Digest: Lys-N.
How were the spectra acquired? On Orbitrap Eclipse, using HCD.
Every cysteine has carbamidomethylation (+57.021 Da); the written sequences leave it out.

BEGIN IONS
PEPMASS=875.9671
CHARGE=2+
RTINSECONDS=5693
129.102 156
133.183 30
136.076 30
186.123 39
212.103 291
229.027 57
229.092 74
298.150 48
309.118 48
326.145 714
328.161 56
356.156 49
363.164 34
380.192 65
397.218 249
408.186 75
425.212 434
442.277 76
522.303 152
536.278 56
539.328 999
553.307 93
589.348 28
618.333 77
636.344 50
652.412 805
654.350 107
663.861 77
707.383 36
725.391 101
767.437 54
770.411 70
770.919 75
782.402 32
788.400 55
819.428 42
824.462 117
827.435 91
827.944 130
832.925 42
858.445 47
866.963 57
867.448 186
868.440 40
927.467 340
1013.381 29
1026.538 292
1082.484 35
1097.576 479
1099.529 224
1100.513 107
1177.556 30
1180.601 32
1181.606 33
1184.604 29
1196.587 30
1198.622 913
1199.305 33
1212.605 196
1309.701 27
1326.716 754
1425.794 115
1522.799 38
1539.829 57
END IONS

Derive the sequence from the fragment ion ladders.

Precursor neutral mass is 1749.920 Da (m/z 875.9671, charge state 2+).

y ladder (C-terminus first), start = water + proton (19.018):
y 442.277: +423.259 = an unread stretch
y 539.328: +97.051 = P
y 652.412: +113.084 = L/I
y 767.437: +115.025 = D
y 927.467: +160.030 = C(+57.02)
y 1026.538: +99.071 = V
y 1097.576: +71.038 = A
y 1198.622: +101.046 = T
y 1326.716: +128.094 = K
y 1425.794: +99.078 = V
y 1539.829: +114.035 = N
Step from the last y ion to MH+: 211.10 = a gap that may be N + P (this step gives no order)

b series, read from the N-terminus, beginning at a proton (1.007):
b2 212.103: +211.096 = a gap that may be N + P (this step gives no order)
b3 326.145: +114.042 = N
b4 425.212: +99.067 = V
b5 553.307: +128.095 = K
b6 654.350: +101.043 = T
b7 725.391: +71.041 = A
b8 824.462: +99.071 = V
b10 1099.529: +275.067 = a gap that may be C(+57.02) + D (this step gives no order)
b11 1212.605: +113.076 = L/I

Reading, N- to C-terminus: {211.096}NVKTAVCDLP{423.259} (unresolved stretches are given as masses). Read L as L or I.

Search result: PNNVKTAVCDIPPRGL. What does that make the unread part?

PN weighs 211.096, for the gap of 211.096.
PRGL weighs 423.259, for the gap of 423.259.
Its calculated mass is 1749.920 Da, and the precursor gives 1749.920.

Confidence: high
Fragment ions:
212.103 → b2
229.092 → internal NN
298.150 → a3
309.118 → b3-NH3
326.145 → b3
328.161 → internal NNV
397.218 → a4
408.186 → b4-NH3
425.212 → b4
442.277 → y4
522.303 → y5-NH3
536.278 → b5-NH3
539.328 → y5
553.307 → b5
636.344 → b6-H2O
652.412 → y6
654.350 → b6
663.861 → y12²⁺
707.383 → b7-H2O
725.391 → b7
767.437 → y7
770.411 → y14²⁺
770.919 → y14²⁺ 13C
824.462 → b8
827.435 → y15²⁺
866.963 → parent-H2O²⁺
867.448 → parent-NH3²⁺
927.467 → y8
1026.538 → y9
1082.484 → b10-NH3
1097.576 → y10
1099.529 → b10
1180.601 → y11-H2O
1181.606 → y11-NH3
1184.604 → a11
1198.622 → y11
1212.605 → b11
1309.701 → y12-NH3
1326.716 → y12
1425.794 → y13
1522.799 → y14-NH3
1539.829 → y14